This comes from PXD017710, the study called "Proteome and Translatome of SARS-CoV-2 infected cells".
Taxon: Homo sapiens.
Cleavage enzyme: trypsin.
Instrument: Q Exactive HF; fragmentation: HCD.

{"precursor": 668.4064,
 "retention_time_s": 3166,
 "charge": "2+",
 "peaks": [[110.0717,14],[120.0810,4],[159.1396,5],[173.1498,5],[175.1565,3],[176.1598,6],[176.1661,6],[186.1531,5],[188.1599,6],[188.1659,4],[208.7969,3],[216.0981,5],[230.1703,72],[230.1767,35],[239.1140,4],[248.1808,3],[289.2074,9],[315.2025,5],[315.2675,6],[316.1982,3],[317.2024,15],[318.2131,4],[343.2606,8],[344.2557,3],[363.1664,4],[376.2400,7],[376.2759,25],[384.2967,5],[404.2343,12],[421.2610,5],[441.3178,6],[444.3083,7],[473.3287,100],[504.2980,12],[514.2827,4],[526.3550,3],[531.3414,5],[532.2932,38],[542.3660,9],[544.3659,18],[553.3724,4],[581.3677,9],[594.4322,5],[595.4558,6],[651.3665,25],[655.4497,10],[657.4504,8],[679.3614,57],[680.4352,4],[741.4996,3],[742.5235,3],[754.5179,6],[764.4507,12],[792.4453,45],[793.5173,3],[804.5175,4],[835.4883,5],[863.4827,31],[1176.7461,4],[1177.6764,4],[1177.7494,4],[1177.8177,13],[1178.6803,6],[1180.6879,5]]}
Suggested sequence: [TMT6plex]-SSQFLAPK[TMT6plex] (99%)
Theoretical neutral mass: 1334.7964 Da
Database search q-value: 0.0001
Protein match: START domain-containing protein 10 (STARD10, Q9Y365)
Observed mass: 1334.798 Da
Residues the ladder does not order: none
Assignments: 120.0810 is Imm-F, 216.0981 is internal-SQ, 230.1703 is tag ion, 289.2074 is a1, 317.2024 is b1, 363.1664 is internal-SQF, 376.2400 is a2, 376.2759 is y1, 404.2343 is b2, 473.3287 is y2, 504.2980 is a3, 514.2827 is b3-H2O, 526.3550 is y3-H2O, 532.2932 is b3, 544.3659 is y3, 651.3665 is a4, 657.4504 is y4, 679.3614 is b4, 764.4507 is a5, 792.4453 is b5, 804.5175 is y5, 835.4883 is a6, 863.4827 is b6